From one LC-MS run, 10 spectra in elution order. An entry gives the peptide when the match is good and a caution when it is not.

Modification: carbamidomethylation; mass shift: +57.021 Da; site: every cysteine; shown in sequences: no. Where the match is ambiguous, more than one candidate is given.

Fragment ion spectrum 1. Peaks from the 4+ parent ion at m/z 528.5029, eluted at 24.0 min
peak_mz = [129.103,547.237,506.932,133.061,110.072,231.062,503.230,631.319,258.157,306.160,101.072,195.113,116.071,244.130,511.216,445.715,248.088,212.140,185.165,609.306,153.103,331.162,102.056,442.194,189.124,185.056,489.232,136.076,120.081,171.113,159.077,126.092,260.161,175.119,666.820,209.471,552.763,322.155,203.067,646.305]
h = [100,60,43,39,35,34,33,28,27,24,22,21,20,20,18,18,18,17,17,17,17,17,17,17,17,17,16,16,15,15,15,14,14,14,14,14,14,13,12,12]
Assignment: KDESSVDDAQANRPHVLDN selected as M+1 90%
Modified residues: none
Fragment annotation: immonium Q = 101.072, immonium E = 102.056, immonium H = 110.072, y1 = 133.061, y2-17 = 231.062, b2 = 244.130, y2 = 248.088, b4-18 = 442.194, b5 = 547.237, y11-17^2 = 609.306, b6 = 646.305, y12-17^2 = 666.820

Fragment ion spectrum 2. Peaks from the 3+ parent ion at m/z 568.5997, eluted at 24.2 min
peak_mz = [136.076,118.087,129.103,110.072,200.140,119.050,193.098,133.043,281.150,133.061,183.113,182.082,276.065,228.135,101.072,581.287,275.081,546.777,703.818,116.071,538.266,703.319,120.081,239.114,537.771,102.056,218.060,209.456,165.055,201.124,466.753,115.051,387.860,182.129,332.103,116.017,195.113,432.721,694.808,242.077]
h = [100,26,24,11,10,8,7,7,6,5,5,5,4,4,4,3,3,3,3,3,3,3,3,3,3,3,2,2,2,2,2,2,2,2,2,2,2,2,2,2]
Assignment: QVKHEQNIDCGGGYV 85%
Modified residues: only the fixed ones
Error: +2.3 ppm
Fragment annotation: a1 = 101.072, immonium E = 102.056, immonium H = 110.072, GG internal = 115.051, y1 = 118.087, immonium C(cam) = 133.043, immonium Y = 136.076, a2 = 200.140, CG internal = 218.060, b2 = 228.135, CGG internal = 275.081, DC internal = 276.065, y2 = 281.150, CGGG internal = 332.103, b7^2 = 432.721, b9-18^2 = 537.771, b9-17^2 = 538.266, b9^2 = 546.777, b13-18^2 = 703.319, b13-17^2 = 703.818

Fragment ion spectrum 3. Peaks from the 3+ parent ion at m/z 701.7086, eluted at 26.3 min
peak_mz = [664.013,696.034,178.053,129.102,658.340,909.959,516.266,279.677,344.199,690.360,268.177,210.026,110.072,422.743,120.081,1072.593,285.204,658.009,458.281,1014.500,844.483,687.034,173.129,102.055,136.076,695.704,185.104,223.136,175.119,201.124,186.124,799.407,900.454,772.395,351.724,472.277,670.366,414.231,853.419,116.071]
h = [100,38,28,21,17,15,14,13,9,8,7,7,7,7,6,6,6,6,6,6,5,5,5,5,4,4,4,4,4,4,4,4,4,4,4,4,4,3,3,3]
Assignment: KRFQGINVENTEENRRL 90%
Modified residues: none
Error: +2.8 ppm
Fragment annotation: immonium E = 102.055, immonium F = 120.081, b2-17 = 268.177, y4^2 = 279.677, b2 = 285.204, y5^2 = 344.199, b7-17^2 = 414.231, b7^2 = 422.743, b8^2 = 472.277, y8^2 = 516.266, y5-17 = 670.366, parent-18^3 = 695.704, parent-17^3 = 696.034, y13^2 = 772.395, y6-17 = 799.407, b7 = 844.483, y7-17 = 900.454, y15^2 = 909.959, y8-17 = 1014.500, b9 = 1072.593

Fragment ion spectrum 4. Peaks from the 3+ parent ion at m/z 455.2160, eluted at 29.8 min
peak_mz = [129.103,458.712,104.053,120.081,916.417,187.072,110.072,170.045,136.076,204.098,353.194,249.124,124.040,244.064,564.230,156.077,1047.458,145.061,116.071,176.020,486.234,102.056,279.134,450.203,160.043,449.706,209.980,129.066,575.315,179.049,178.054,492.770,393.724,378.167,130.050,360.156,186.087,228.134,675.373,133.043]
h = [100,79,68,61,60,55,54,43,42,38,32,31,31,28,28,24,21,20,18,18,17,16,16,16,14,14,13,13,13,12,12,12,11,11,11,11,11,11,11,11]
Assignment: KSHPSYTDMINA 90%
Modified residues: none
Error: +1.7 ppm
Fragment annotation: immonium M = 104.053, immonium H = 110.072, immonium Y = 136.076, y2-18 = 186.087, y2-17 = 187.072, y2 = 204.098, IN internal = 228.134, b3 = 353.194, b8-18^2 = 449.706, b8-17^2 = 450.203, b8^2 = 458.712, PSYTD internal = 564.230, b8 = 916.417, b9 = 1047.458

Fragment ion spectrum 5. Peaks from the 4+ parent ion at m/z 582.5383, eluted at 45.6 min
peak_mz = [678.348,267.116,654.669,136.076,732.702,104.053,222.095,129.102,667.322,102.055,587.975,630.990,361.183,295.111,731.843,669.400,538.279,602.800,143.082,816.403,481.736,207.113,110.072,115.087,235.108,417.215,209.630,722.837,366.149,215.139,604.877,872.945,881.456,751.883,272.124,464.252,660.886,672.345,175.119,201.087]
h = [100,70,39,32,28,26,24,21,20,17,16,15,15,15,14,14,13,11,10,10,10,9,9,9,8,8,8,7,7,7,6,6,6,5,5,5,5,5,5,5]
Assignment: MYAAELEELRASLESSERSR 90%
Modified residues: none
Error: +0.8 ppm
Fragment annotation: immonium E = 102.055, immonium M = 104.053, AA-28 internal = 115.087, immonium Y = 136.076, AA internal = 143.082, y1 = 175.119, AE internal = 201.087, YA-28 internal = 207.113, y3^2 = 209.630, YA internal = 235.108, a2 = 267.116, AAE internal = 272.124, b2 = 295.111, y6^2 = 361.183, b3 = 366.149, y12^3 = 464.252, y15^3 = 587.975, y16^3 = 630.990, y17^3 = 654.669, y18^3 = 678.348, y19^3 = 732.702, y13-17^2 = 751.883, y14-17^2 = 816.403, y15-17^2 = 872.945, y15^2 = 881.456

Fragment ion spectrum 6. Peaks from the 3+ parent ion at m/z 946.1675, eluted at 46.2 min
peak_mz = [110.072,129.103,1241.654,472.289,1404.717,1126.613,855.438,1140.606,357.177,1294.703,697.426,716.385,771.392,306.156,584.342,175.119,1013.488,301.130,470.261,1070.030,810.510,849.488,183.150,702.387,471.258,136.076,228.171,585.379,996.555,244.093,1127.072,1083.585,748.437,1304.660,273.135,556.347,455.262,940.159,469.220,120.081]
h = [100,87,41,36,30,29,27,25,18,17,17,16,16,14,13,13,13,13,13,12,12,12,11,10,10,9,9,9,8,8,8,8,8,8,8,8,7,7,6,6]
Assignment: KVGGELILGGSDPAHYTGSFTYLPVTR selected as M+1 99%
Modified residues: none
Fragment annotation: immonium H = 110.072, immonium F = 120.081, immonium Y = 136.076, y1 = 175.119, b2 = 228.171, GGE internal = 244.093, HY-28 internal = 273.135, HY internal = 301.130, PAH internal = 306.156, GGEL internal = 357.177, y4-17 = 455.262, PAHY internal = 469.220, b5 = 471.258, y4 = 472.289, a6 = 556.347, b6 = 584.342, b7 = 697.426, b15^2 = 716.385, y6 = 748.437, y13^2 = 771.392, b8 = 810.510, y7 = 849.488, y15^2 = 855.438, parent-17^3 = 940.159, y8 = 996.555, y19^2 = 1013.488, y20^2 = 1070.030, y9 = 1083.585, b12 = 1126.613, y10 = 1140.606, y11 = 1241.654, b14 = 1294.703, y25^2 = 1304.660, y12 = 1404.717

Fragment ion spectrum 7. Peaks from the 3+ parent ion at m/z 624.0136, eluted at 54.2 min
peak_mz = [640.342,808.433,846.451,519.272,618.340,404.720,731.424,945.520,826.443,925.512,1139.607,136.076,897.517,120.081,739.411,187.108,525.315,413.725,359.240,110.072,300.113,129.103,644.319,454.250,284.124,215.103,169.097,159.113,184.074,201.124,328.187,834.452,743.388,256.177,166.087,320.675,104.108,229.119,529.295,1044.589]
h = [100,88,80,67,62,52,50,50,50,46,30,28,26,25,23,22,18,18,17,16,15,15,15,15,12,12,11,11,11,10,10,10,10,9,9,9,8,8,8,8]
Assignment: RVPTADVSVVDLVCRLA 99%
Modified residues: only the fixed ones
Error: +2.5 ppm
Fragment annotation: VS-28 internal = 159.113, VS-18 internal = 169.097, VS internal = 187.108, DL-28 internal = 201.124, DV internal = 215.103, DL internal = 229.119, b2 = 256.177, b6^2 = 320.675, VDL internal = 328.187, y3 = 359.240, b8-18^2 = 404.720, b8^2 = 413.725, b9-18^2 = 454.250, y4 = 519.272, b5 = 525.315, LVCR internal = 529.295, y5 = 618.340, b6 = 640.342, y6 = 731.424, b7 = 739.411, b8-18 = 808.433, b8 = 826.443, b15^2 = 834.452, y7 = 846.451, a9 = 897.517, b9 = 925.512, y8 = 945.520, y9 = 1044.589, b11 = 1139.607

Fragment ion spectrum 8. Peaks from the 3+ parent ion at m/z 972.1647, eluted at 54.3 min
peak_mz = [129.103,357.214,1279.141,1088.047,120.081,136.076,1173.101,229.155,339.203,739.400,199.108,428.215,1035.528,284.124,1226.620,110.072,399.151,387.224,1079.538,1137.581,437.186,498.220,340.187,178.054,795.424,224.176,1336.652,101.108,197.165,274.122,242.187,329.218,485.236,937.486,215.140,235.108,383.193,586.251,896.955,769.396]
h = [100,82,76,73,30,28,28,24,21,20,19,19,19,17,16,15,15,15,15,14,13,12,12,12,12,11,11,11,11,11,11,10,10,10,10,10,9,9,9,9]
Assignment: KLDPDAVPPFEDVQRGIRDGFLNLDS selected as M+1 60%
Fragment annotation: a1 = 101.108, immonium F = 120.081, b2-18 = 224.176, b2 = 242.187, PDA internal = 284.124, a3 = 329.218, b3-18 = 339.203, b3-17 = 340.187, b3 = 357.214, PDAV internal = 383.193, DPDA internal = 399.151, PPFED internal = 586.251, b7 = 739.400, y14^2 = 795.424, y19-17^2 = 1079.538, y19^2 = 1088.047, y20^2 = 1137.581, y21^2 = 1173.101, y23^2 = 1279.141, y24^2 = 1336.652

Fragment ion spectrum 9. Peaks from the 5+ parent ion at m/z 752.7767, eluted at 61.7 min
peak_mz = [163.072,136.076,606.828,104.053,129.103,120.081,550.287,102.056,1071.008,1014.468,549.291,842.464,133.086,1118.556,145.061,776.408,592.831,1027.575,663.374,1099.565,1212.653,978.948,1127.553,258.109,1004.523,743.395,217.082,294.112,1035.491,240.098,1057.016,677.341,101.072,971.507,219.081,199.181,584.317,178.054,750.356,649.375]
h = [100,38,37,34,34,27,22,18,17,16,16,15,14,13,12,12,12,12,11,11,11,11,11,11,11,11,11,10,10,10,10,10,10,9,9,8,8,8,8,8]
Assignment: KLKDEEVEQLLAGMDDIHGNINYEDLVRNIMSG selected as M+1 90%
Modified residues: none
Fragment annotation: immonium Q = 101.072, immonium E = 102.056, immonium M = 104.053, immonium Y = 136.076, y2-18 = 145.061, y2 = 163.072, MS internal = 219.081, EQ-18 internal = 240.098, EQ internal = 258.109, y3 = 294.112, b9^2 = 550.287, b10^2 = 606.828, b11^2 = 663.374, y6 = 677.341, b6 = 743.395, y7 = 776.408, b7 = 842.464, b8 = 971.507, y9 = 1004.523, b9 = 1099.565, b20^2 = 1118.556, b10 = 1212.653

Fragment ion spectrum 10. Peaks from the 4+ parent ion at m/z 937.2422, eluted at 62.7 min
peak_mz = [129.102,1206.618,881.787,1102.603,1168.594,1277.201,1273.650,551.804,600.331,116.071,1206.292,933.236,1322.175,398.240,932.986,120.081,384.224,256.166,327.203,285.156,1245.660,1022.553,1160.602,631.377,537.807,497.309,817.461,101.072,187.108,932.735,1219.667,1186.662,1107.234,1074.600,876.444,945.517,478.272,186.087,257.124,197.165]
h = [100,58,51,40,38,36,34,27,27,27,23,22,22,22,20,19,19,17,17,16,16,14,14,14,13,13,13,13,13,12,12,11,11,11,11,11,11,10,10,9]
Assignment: KLGQAERTAFPPEFEELVRVSDATQQWTERIL selected as M+1 90%
Modified residues: none
Fragment annotation: immonium Q = 101.072, immonium F = 120.081, GQ internal = 186.087, VS internal = 187.108, QQ internal = 257.124, b9^2 = 478.272, b10^2 = 551.804, b11^2 = 600.331, y5 = 631.377, y6 = 817.461, y22^3 = 881.787, parent-17^4 = 932.735, parent-17^4 M+1 = 932.986, parent-17^4 M+2 = 933.236, y7 = 945.517, y17^2 = 1022.553, a10 = 1074.600, b10 = 1102.603, y19^2 = 1160.602, y30^3 = 1168.594, y31^3 = 1206.292, y31^3 M+1 = 1206.618, y10 = 1245.660, y21^2 = 1273.650, y22^2 = 1322.175

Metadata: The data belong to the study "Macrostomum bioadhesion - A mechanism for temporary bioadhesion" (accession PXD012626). Material from Macrostomum lignano was analysed. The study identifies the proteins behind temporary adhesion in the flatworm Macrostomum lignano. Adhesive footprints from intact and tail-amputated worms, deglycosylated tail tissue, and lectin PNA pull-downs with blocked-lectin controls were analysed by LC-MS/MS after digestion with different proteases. Sample conditions: strain: DV1; material: tail tissue; extract: deglycosylated. For digestion, Lys-N was used. MS instrument: Q Exactive | fragmentation: HCD.